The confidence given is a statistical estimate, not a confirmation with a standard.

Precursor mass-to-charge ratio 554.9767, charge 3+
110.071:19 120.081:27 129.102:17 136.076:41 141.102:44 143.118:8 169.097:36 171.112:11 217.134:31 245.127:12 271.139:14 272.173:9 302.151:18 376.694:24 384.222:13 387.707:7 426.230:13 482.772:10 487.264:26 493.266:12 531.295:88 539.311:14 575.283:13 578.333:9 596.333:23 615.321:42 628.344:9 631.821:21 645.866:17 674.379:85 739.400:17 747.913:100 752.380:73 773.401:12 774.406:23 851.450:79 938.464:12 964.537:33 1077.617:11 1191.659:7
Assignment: APFGVNLIVHQTNPR, probability 99%
PTMs: none; Theoretical neutral mass: 1661.9002 Da; Precursor error: +4.9 ppm; Cleavages seen: 12 of 14; Taxon: Cellulophaga lytica; Neutral mass: 1661.908 Da
Annotation: 272.173 (y2 +PR), 487.264 (y4 +TN), 615.321 (y5 +Q), 752.380 (y6 +H), 376.694 (y6(2+)), 851.450 (y7 +V), 426.230 (y7(2+)), 964.537 (y8 +I), 482.772 (y8(2+)), 1077.617 (y9 +L), 539.311 (y9(2+)), 1191.659 (y10 +N), 596.333 (y10(2+)), 645.866 (y11(2+) +V), 674.379 (y12(2+) +G), 747.913 (y13(2+) +F), 531.295 (y14(3+) +P), 169.097 (b2 +AP), 739.400 (y13-NH3(2+)), 141.102 (a2), 217.134 (internal PF-CO), 245.127 (internal PF), 271.139 (internal GVN), 302.151 (internal PFG), 384.222 (internal GVNL), 628.344 (internal PFGVNL), 110.071 (immonium H), 120.081 (immonium F)

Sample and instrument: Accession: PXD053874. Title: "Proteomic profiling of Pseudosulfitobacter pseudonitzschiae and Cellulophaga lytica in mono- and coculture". The study's record names Cellulophaga lytica and Pseudosulfitobacter pseudonitzschiae. The sample: material: cells from agar colonies; medium: RMAR agar (1.2% agar). Digest: trypsin. Fragment spectra were generated by HCD and measured on Orbitrap Exploris 480.